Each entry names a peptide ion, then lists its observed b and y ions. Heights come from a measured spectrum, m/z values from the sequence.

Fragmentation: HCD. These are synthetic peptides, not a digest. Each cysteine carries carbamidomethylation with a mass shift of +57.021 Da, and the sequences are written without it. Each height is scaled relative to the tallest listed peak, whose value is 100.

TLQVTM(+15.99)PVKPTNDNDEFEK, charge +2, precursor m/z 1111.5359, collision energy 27
1208.507,100 = y10
343.198,84 = b3
1532.723,63 = y13
552.266,54 = y4
781.336,48 = y6
690.349,47 = b6
423.224,41 = y3
276.155,39 = y2
1336.602,32 = y11
543.314,30 = b5
442.266,29 = b4
886.470,27 = b8
147.113,24 = y1
215.139,21 = b2
667.293,15 = y5

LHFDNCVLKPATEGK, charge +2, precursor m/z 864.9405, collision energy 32
251.150,100 = b2
602.314,90 = y6
808.398,33 = y14++
1478.731,32 = y13
398.219,30 = b3
730.409,25 = y7
886.388,23 = b7
999.472,22 = b8
843.493,17 = y8
739.869,17 = y13++
1331.662,16 = y12
787.319,14 = b6
513.246,13 = b4
1127.567,13 = b9
434.225,12 = y4
204.134,12 = y2
1216.635,12 = y11
627.289,8 = b5
333.177,7 = y3
942.562,7 = y9
505.262,6 = y5
1102.593,6 = y10
147.113,5 = y1
608.821,3 = y11++
422.250,2 = y8++
1224.619,2 = b10
1295.656,2 = b11
1396.704,2 = b12
791.888,2 = b14++
763.377,2 = b13++
500.239,2 = b8++
666.335,2 = y12++
648.332,2 = b11++

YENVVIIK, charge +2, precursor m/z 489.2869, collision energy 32
685.461,100 = y6
814.503,56 = y7
293.113,55 = b2
260.197,44 = y2
373.281,42 = y3
472.349,37 = y4
147.113,35 = y1
407.156,17 = b3
571.418,16 = y5
506.225,10 = b4
605.293,5 = b5
718.377,2 = b6

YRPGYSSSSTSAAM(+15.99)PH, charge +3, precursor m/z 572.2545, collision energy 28
629.271,100 = y6
253.130,99 = y2
542.239,78 = y5
471.202,69 = y4
320.172,39 = b2
730.319,36 = y7
898.405,28 = b8
811.373,26 = b7
724.341,22 = b6
637.309,19 = b5
400.165,19 = y3
449.706,19 = b8++
406.190,17 = b7++
817.351,17 = y8
156.077,16 = y1
493.222,16 = b9++
985.437,16 = b9
362.674,15 = b6++
315.139,15 = y6++
365.663,14 = y7++
543.746,11 = b10++
587.262,7 = b11++
1086.485,7 = b10
698.296,6 = y14++
904.383,5 = y9
622.781,5 = b12++
271.623,5 = y5++
409.179,4 = y8++
658.299,4 = b13++
319.158,4 = b5++
452.695,2 = y9++
474.246,2 = b4
991.415,2 = y10
236.105,2 = y4++
1173.517,1 = b11
731.817,1 = b14++
1244.554,1 = b12
1078.447,1 = y11
776.346,1 = y15++

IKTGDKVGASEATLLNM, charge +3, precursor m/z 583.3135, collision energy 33
629.836,100 = b13++
150.058,75 = y1
264.101,74 = y2
686.378,56 = b14++
242.186,34 = b2
579.312,33 = b12++
543.793,15 = b11++
1258.664,14 = b13
870.504,12 = b9
742.920,11 = b15++
643.377,10 = b6
742.446,9 = b7
1157.616,8 = b12
515.282,8 = b5
1371.748,6 = b14
377.185,5 = y3
1086.579,5 = b11
799.467,5 = b8
957.536,5 = b10
343.234,5 = b3
258.145,3 = b5++

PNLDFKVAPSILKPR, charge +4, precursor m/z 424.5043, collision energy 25
419.268,100 = y11+++
440.214,59 = b4
405.763,49 = y7++
490.816,47 = y9++
441.282,28 = y8++
533.319,27 = y14+++
400.267,27 = y3
513.351,22 = y4
212.103,14 = b2
495.305,11 = y13+++
325.187,8 = b3
370.245,8 = y10+++
810.520,7 = y7
535.287,6 = b10++
175.119,6 = y1
257.179,6 = y4++
554.864,5 = y10++
685.911,5 = y12++
457.610,4 = y12+++
713.467,3 = y6
358.192,2 = b6++

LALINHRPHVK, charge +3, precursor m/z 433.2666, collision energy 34
592.854,100 = y10++
557.336,80 = y9++
185.128,50 = b2
444.252,45 = y7++
147.113,43 = y1
500.794,42 = y8++
887.496,33 = y7
480.293,20 = y4
246.181,19 = y2
773.453,18 = y6
1000.580,10 = y8

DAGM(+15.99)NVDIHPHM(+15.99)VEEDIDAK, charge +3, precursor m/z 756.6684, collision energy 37
218.150,100 = y2
244.093,72 = b3
187.071,49 = b2
147.113,44 = y1
333.177,33 = y3
1299.589,23 = y11
446.261,22 = y4
650.298,20 = y11++
918.441,15 = y8
819.373,15 = y7
391.128,12 = b4
561.288,11 = y5
1065.477,10 = y9
601.772,10 = y10++
690.330,9 = y6
832.883,9 = y14++
1202.536,7 = y10
602.264,7 = b11++
718.827,7 = y12++
939.439,6 = y16++
775.369,5 = y13++
882.417,5 = y15++
1066.462,4 = b10
604.240,3 = b6

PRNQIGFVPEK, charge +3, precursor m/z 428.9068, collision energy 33
373.208,100 = y3
496.263,59 = b4
248.635,29 = b4++
676.366,25 = y6
147.113,18 = y1
472.277,11 = y4
368.204,9 = b3
276.155,7 = y2
666.368,7 = b6
813.437,5 = b7
254.161,5 = b2
619.345,5 = y5
187.108,3 = y3++
594.330,3 = y10++
609.347,2 = b5
407.222,2 = b7++
184.606,2 = b3++
333.688,2 = b6++
305.177,2 = b5++
789.451,1 = y7
912.505,1 = b8
236.642,1 = y4++
310.176,1 = y5++

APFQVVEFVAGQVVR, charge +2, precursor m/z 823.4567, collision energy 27
1103.621,100 = y10
1004.552,70 = y9
543.293,69 = b5
629.373,55 = y6
444.224,54 = b4
875.510,49 = y8
558.336,46 = y5
1202.689,43 = y11
728.441,35 = y7
642.361,34 = b6
787.938,21 = y14++
771.404,20 = b7
169.097,19 = b2
316.166,17 = b3
1017.540,15 = b9
1330.748,15 = y12
175.119,14 = y1
1477.816,13 = y13
918.472,11 = b8
373.256,10 = y3
1088.578,10 = b10
274.187,9 = y2
501.314,6 = y4
739.412,6 = y13++
665.878,5 = y12++
1471.794,2 = b14
1372.726,2 = b13
1273.658,2 = b12
1145.599,1 = b11
601.848,1 = y11++

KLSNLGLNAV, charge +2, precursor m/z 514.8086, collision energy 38
613.367,100 = b6
118.086,79 = y1
726.451,67 = b7
840.494,58 = b8
189.123,53 = y2
443.261,36 = b4
556.345,30 = b5
307.187,15 = b6++
242.186,14 = b2
456.269,11 = b9++
911.531,11 = b9
329.218,10 = b3
278.676,8 = b5++
303.166,6 = y3

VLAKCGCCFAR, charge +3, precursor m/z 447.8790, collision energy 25
565.239,100 = y9++
621.781,45 = y10++
930.338,23 = y7
529.720,16 = y8++
213.160,11 = b2
770.307,8 = y6
553.255,5 = y4
393.224,4 = y3
175.119,3 = y1
246.156,2 = y2
465.673,2 = y7++
713.286,1 = y5